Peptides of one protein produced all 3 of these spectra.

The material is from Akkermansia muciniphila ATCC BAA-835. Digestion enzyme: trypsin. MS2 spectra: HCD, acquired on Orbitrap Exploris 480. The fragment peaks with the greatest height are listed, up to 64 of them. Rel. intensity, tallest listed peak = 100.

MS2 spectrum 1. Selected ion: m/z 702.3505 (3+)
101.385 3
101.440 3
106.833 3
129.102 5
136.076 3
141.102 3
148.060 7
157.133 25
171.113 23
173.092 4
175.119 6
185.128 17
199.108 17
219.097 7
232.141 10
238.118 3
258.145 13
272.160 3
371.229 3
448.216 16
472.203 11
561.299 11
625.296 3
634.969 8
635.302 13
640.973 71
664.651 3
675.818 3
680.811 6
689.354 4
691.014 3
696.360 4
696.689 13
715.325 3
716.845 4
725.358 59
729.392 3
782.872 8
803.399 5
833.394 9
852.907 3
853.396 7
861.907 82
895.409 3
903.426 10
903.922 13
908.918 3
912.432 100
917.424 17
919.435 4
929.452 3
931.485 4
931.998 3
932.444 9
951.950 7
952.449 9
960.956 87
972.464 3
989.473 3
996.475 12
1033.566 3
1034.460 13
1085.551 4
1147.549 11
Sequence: IAPTGTDVRFDENQISEGR
Match confidence: 99%
Peak assignments:
101.385 3 ?
101.440 3 ?
106.833 3 ?
129.102 5 ?
136.076 3 ?
141.102 3 ?
148.060 7 ?
157.133 25 a2
171.113 23 internal PT-CO
173.092 4 ?
175.119 6 y1
185.128 17 b2
199.108 17 internal PT
219.097 7 ?
232.141 10 y2
238.118 3 ?
258.145 13 ?
272.160 3 ?
371.229 3 ?
448.216 16 y4
472.203 11 internal PTGTD
561.299 11 y5
625.296 3 ?
634.969 8 ?
635.302 13 ?
640.973 71 y17 3+
664.651 3 y18 3+
675.818 3 y11 2+
680.811 6 ?
689.354 4 y6
691.014 3 ?
696.360 4 ?
696.689 13 ?
715.325 3 ?
716.845 4 y12-NH3 2+
725.358 59 y12 2+
729.392 3 ?
782.872 8 y13 2+
803.399 5 y7
833.394 9 y14 2+
852.907 3 y15-H2O 2+
853.396 7 y15-NH3 2+
861.907 82 y15 2+
895.409 3 ?
903.426 10 y16-H2O 2+
903.922 13 y16-NH3 2+
908.918 3 ?
912.432 100 y16 2+
917.424 17 ?
919.435 4 ?
929.452 3 ?
931.485 4 ?
931.998 3 ?
932.444 9 y8
951.950 7 y17-H2O 2+
952.449 9 y17-NH3 2+
960.956 87 y17 2+
972.464 3 ?
989.473 3 ?
996.475 12 y18 2+
1033.566 3 ?
1034.460 13 ?
1085.551 4 ?
1147.549 11 ?

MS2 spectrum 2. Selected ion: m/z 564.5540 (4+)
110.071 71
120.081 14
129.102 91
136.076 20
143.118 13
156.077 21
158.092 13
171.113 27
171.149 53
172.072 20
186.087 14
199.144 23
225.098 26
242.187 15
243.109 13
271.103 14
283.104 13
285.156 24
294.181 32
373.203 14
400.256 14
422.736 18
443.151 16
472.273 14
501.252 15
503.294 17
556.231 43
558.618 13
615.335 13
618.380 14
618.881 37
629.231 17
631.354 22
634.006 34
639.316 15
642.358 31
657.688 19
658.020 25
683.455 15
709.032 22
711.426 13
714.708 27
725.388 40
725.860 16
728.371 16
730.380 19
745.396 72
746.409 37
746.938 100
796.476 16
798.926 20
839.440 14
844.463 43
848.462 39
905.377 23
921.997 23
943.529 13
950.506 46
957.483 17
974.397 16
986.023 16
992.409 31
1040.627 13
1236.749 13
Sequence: LGNAGFVERAPAEVVNQEKAR
Match confidence: 99%
Peak assignments:
110.071 71 ?
120.081 14 imm(F)
129.102 91 ?
136.076 20 ?
143.118 13 a2
156.077 21 ?
158.092 13 y1-NH3
171.113 27 b2
171.149 53 ?
172.072 20 ?
186.087 14 ?
199.144 23 ?
225.098 26 ?
242.187 15 ?
243.109 13 internal GNA
271.103 14 ?
283.104 13 ?
285.156 24 b3
294.181 32 ?
373.203 14 y6 2+
400.256 14 ?
422.736 18 y7 2+
443.151 16 ?
472.273 14 y8 2+
501.252 15 ?
503.294 17 y4
556.231 43 ?
558.618 13 ?
615.335 13 ?
618.380 14 ?
618.881 37 ?
629.231 17 ?
631.354 22 y5
634.006 34 y17 3+
639.316 15 ?
642.358 31 ?
657.688 19 y18 3+
658.020 25 y18 3+ isotope
683.455 15 ?
709.032 22 ?
711.426 13 ?
714.708 27 y20 3+
725.388 40 ?
725.860 16 ?
728.371 16 y6-NH3
730.380 19 ?
745.396 72 y6
746.409 37 ?
746.938 100 ?
796.476 16 ?
798.926 20 y14 2+
839.440 14 ?
844.463 43 y7
848.462 39 y15 2+
905.377 23 ?
921.997 23 y16 2+
943.529 13 y8
950.506 46 y17 2+
957.483 17 ?
974.397 16 ?
986.023 16 y18 2+
992.409 31 ?
1040.627 13 ?
1236.749 13 ?
Looks chimeric with: HSYLWGDDH (2+, m/z 565.24): 156.077 (y1) | 225.098 (b2) | 271.103 (y2) | 443.151 (y4) | 629.231 (y5) | 905.377 (y7) | 974.397 (b8) | 992.409 (y8)

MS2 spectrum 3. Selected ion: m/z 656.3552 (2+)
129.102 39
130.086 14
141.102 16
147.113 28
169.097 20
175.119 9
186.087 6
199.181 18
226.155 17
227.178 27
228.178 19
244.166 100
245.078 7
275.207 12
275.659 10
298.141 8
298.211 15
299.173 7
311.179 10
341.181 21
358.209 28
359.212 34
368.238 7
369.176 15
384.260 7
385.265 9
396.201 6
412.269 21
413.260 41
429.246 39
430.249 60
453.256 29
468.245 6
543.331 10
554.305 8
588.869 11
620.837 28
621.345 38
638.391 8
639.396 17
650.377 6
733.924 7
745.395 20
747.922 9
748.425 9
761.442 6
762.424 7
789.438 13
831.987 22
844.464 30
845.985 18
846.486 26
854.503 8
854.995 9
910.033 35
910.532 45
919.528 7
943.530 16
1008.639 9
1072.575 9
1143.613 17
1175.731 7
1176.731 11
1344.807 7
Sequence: APAEVVNQEKAR
Match confidence: 99%
Peak assignments:
129.102 39 ?
130.086 14 ?
141.102 16 a2
147.113 28 ?
169.097 20 b2
175.119 9 y1
186.087 6 ?
199.181 18 ?
226.155 17 ?
227.178 27 ?
228.178 19 ?
244.166 100 ?
245.078 7 ?
275.207 12 ?
275.659 10 ?
298.141 8 ?
298.211 15 ?
299.173 7 ?
311.179 10 ?
341.181 21 a4
358.209 28 ?
359.212 34 ?
368.238 7 ?
369.176 15 b4
384.260 7 ?
385.265 9 ?
396.201 6 ?
412.269 21 ?
413.260 41 ?
429.246 39 ?
430.249 60 ?
453.256 29 ?
468.245 6 b5
543.331 10 ?
554.305 8 ?
588.869 11 ?
620.837 28 y11 2+
621.345 38 ?
638.391 8 ?
639.396 17 ?
650.377 6 ?
733.924 7 ?
745.395 20 y6
747.922 9 ?
748.425 9 ?
761.442 6 ?
762.424 7 ?
789.438 13 ?
831.987 22 ?
844.464 30 y7
845.985 18 ?
846.486 26 ?
854.503 8 ?
854.995 9 ?
910.033 35 ?
910.532 45 ?
919.528 7 ?
943.530 16 y8
1008.639 9 ?
1072.575 9 y9
1143.613 17 y10
1175.731 7 ?
1176.731 11 ?
1344.807 7 ?
Looks chimeric with: RAPQPAPAPAPSRPVPVKK (3+, m/z 655.39): 147.113 (y1) | 275.207 (y2) | 453.256 (b4) | 621.345 (b6) | 789.438 (b8) | 1175.731 (y11)

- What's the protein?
  Valine--tRNA ligase (valS, B2UMS7).

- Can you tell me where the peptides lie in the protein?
  IAPTGTDVRFDENQISEGR (563-581), LGNAGFVERAPAEVVNQEKAR (851-871), APAEVVNQEKAR (860-871).

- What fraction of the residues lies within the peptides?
  Coverage by residue: 40 of 890 (4%).